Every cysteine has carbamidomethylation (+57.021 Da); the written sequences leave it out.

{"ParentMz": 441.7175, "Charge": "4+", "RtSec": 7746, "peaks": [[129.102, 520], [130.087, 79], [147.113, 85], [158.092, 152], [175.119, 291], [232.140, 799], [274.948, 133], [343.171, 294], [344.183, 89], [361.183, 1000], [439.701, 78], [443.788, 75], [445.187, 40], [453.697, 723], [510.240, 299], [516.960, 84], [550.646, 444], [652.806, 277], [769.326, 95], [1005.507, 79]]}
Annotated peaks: y1 = 175.119, y2 = 232.140, y3 = 361.183, b7 = 769.326, b8++ = 453.697, b9++ = 510.240, b12++ = 652.806, y3-H2O = 343.171, b8-NH3++ = 445.187, a2 = 158.092
Interpretation: ANHSEVMHIIGDVEGR
Conf.: probable, 90%
Modifications: none
Calculated monoisotopic mass: 1762.8421 Da
Backbone bonds with an ion: 7 of 15
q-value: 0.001
From protein: Ribose-phosphate pyrophosphokinase (prs, Q88PX6)
Location: 198-213
Protein's organism: Pseudomonas putida

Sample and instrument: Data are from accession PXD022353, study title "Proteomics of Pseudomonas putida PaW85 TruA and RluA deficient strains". Organism(s): Pseudomonas putida KT2440. Sample conditions: strain: PaW85 (KT2440 isogenic); material: whole cells; genotype: rluA deletion; medium: M9 glucose + casamino acids; time: mid-log phase. Digested with trypsin. The instrument was LTQ Orbitrap XL.